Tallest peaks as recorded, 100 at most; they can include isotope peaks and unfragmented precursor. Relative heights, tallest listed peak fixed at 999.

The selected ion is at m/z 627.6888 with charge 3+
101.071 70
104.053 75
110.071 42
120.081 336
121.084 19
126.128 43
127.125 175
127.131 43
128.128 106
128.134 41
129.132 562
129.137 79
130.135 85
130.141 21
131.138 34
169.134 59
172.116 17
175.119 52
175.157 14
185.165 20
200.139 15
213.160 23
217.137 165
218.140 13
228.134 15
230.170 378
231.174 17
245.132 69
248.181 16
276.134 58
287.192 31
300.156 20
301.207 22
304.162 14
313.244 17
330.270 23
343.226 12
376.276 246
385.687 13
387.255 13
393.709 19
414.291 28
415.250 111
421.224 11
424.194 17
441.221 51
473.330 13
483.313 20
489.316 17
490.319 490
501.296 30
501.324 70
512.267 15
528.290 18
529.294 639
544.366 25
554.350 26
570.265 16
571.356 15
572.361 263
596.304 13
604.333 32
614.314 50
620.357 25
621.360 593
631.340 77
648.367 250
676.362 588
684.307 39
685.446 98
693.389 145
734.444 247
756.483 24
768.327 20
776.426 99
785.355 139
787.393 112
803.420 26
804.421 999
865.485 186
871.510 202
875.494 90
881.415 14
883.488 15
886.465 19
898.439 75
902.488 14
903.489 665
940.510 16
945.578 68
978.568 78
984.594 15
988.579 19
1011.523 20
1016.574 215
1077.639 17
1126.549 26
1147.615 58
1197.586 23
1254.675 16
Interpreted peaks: 101.071 -> imm Q | 104.053 -> imm M | 120.081 -> imm F | 121.084 -> imm F+i | 126.128 -> reporter ion | 127.125 -> reporter ion | 127.131 -> reporter ion | 128.128 -> reporter ion | 128.134 -> reporter ion | 129.132 -> reporter ion | 129.137 -> reporter ion | 130.135 -> reporter ion | 130.141 -> reporter ion | 131.138 -> reporter ion | 185.165 -> internal VL-28 | 200.139 -> internal QV-28 | 213.160 -> internal VL | 217.137 -> internal LM-28 | 218.140 -> internal LM-28+i | 228.134 -> internal QV | 230.170 -> tag ion | 231.174 -> tag ion+i | 245.132 -> internal LM | 276.134 -> internal FQ | 287.192 -> b1 | 376.276 -> y1 | 387.255 -> a2 | 415.250 -> b2 | 490.319 -> y2 | 501.296 -> a3 | 512.267 -> b3-17 | 529.294 -> b3 | 604.333 -> y3-17 | 621.360 -> y3 | 648.367 -> a4 | 676.362 -> b4 | 734.444 -> y4 | 776.426 -> a5 | 787.393 -> b5-17 | 804.421 -> b5 | 865.485 -> y5 | 875.494 -> a6 | 886.465 -> b6-17 | 903.489 -> b6 | 978.568 -> y6 | 988.579 -> a7 | 1016.574 -> b7 | 1077.639 -> y7 | 1147.615 -> b8
Match: [+229.1629]-GQNFQVLMIMNK[+229.1629]
P(correct): 99%
Mods: a TMT 6/10/11-plex tag on the N-terminus and a TMT 6/10/11-plex tag on K12
Molecular formula: C78[13C]8H143N19[15N]2O21S2
Theoretical neutral mass: 1880.0418 Da
Precursor mass error: +1.5 ppm
From protein: Protein-glutamine gamma-glutamyltransferase E (TGM3, Q08188)
Protein positions: 35-46
Taxon: Homo sapiens
Measured neutral mass: 1880.045 Da
Residues the ladder does not order: none

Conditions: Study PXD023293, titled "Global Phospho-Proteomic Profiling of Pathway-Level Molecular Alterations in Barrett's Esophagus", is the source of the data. Organism(s): Homo sapiens. The sample: material: esophageal biopsy; multiplexed: Barrett's esophagus, paired adjacent normal and non-Barrett's control biopsies. The proteins had been digested by trypsin. MS/MS acquired on Q Exactive HF-X. Charge deconvolution was applied to those fragments whose charge was readable.